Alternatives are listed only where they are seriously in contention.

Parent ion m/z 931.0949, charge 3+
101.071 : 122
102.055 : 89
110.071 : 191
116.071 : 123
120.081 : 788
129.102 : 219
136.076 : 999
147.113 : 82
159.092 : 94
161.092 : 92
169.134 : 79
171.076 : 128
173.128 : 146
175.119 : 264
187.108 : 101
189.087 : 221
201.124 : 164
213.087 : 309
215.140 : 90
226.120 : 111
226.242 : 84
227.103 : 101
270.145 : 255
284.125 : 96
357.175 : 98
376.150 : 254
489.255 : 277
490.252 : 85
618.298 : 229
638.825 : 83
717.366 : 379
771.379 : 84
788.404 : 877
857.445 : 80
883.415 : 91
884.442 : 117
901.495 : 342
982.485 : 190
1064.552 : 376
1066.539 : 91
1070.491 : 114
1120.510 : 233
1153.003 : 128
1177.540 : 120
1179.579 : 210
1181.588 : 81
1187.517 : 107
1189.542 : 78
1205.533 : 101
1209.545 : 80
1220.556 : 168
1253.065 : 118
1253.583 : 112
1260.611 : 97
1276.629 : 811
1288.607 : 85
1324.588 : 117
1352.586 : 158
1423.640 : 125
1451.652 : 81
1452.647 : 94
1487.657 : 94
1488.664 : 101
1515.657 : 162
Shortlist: no peptide assigned
Observed mass: 2790.263 Da

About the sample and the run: The peptides result from digestion with trypsin. Instrument for these spectra: Orbitrap Exploris 480.